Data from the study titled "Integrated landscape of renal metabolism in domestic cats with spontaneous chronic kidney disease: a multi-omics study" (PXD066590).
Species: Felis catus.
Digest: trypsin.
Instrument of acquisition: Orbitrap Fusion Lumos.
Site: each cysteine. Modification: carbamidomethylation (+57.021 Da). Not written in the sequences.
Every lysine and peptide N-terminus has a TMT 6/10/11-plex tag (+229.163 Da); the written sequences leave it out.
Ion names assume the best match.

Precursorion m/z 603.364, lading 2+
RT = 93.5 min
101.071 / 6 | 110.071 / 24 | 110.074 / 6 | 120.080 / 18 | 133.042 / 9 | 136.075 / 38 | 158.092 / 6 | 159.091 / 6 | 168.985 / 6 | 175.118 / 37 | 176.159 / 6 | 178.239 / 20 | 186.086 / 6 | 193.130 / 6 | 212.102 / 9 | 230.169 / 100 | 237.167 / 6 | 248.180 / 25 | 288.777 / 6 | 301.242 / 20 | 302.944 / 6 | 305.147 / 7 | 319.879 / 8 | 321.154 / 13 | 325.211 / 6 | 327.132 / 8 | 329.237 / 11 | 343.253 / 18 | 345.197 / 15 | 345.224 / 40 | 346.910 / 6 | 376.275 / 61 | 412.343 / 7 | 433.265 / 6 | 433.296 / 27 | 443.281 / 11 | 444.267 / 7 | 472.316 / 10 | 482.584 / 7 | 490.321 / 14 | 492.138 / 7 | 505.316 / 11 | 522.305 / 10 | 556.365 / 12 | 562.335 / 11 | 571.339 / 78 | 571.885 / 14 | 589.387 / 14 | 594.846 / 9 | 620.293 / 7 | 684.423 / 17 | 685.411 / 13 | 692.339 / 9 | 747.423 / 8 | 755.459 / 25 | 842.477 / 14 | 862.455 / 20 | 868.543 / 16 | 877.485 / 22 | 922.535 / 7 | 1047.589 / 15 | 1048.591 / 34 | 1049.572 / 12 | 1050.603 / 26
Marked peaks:
- y1, 175.12
- y4, 522.31
- y7, 877.49
- b1, 329.24
- b2, 443.28
- b3, 556.37
- b4, 684.42
- b5, 755.46
- b6, 868.54
- y1-NH3, 158.09
- y2-NH3, 321.15
- a1, 301.24
- parent-NH3 2+, 594.85
- imm. Q, 101.07
- imm. Y, 136.08
- cleaved tag, 230.17
Peptide matches:
#1 VNLQALYR - high, 99%
Modified residues: only the fixed ones
Bond coverage: 7 of 7
Protein's organism: Felis catus